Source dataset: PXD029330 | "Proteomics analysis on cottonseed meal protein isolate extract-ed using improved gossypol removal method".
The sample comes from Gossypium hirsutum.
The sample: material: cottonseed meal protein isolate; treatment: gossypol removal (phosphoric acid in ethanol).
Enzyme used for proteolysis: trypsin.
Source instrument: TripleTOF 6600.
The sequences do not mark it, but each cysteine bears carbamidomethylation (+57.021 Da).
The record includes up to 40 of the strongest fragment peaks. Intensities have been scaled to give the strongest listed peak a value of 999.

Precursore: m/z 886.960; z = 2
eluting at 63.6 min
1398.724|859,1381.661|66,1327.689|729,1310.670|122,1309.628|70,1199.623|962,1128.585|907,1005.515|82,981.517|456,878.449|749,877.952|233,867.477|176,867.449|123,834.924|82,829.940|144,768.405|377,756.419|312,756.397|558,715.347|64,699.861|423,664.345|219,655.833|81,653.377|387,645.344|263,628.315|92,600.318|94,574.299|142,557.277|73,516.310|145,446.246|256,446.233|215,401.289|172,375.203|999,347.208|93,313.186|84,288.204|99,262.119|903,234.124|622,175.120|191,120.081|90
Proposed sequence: NFLAQAFNVDHDIIR (99%)
Modifications: none | Elemental formula: C80H121N23O23 | Monoisotopic mass: 1771.9006 Da | Bond coverage: 14 of 14
Marked peaks: b3 (375.203), y10 (1199.623), y9 (1128.585), b2 (262.119), y12 (1398.724), prec-NH3++ (878.449), y11 (1327.689), a2 (234.124), y13++ (756.397), y8 (981.517), y12++ (699.861), y5 (653.377), y6 (768.405), b6 (645.344), b4 (446.246), prec-H2O++ (877.952), y11++ (664.345), y1 (175.120), y7 (867.477), y3 (401.289), y4 (516.310), y14++ (829.940), b5 (574.299), y11-NH3 (1310.670), y2 (288.204), y10++ (600.318), a3 (347.208), b6-NH3 (628.315), imm(F) (120.081), int(LAQ) (313.186), b9 (1005.515), y11-NH3++ (655.833), b5-NH3 (557.277)